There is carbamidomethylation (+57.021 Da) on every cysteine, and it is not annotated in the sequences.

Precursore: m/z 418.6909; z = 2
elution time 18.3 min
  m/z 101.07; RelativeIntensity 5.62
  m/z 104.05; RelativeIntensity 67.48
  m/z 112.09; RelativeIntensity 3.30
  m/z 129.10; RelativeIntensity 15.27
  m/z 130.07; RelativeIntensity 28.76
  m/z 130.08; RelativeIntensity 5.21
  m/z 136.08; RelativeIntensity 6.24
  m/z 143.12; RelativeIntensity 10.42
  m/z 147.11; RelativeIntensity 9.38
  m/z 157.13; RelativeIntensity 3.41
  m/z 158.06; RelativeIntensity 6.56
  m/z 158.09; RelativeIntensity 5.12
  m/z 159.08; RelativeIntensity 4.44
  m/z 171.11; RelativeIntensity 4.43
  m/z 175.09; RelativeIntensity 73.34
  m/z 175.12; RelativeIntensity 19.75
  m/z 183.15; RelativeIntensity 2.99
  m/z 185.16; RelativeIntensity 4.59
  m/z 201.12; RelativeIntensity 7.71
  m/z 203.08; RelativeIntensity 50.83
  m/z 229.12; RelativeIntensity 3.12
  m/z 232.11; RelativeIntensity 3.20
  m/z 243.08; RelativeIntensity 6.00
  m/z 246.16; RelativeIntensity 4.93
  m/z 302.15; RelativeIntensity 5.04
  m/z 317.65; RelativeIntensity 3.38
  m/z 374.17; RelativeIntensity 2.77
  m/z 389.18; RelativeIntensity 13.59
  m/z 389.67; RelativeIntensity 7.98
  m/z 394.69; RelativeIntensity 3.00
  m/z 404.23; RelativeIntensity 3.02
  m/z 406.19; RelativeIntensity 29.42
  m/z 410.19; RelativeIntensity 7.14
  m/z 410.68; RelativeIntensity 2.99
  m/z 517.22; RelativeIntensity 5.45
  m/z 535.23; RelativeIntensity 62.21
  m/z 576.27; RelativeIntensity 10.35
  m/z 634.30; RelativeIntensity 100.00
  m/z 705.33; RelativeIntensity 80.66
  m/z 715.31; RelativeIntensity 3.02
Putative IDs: {"MAVECAR": "near certain"}
PTMs: only the fixed ones; Calculated monoisotopic mass: 835.3680 Da; Error: -1.0 ppm; Matched intensity: 78%; Backbone bonds with an ion: 6 of 6; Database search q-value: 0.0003; Order taken from the database: none
Interpreted peaks: 175.12 y1 +R | 246.16 y2 +A | 406.19 y3 +C | 535.23 y4 +E | 634.30 y5 +V | 317.65 y5 2+ | 705.33 y6 +A | 203.08 b2 +MA | 302.15 b3 +V | 158.09 y1-NH3 | 517.22 y4-H2O | 175.09 a2 | 143.12 internal AV-CO | 171.11 internal AV | 201.12 internal VE-CO | 229.12 internal VE | 104.05 Imm-M | 112.09 Imm-R-NH3

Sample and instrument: Species of origin: Marchantia polymorpha. Protein cleavage by trypsin. The instrument was Q Exactive Plus, and the fragmentation method was HCD.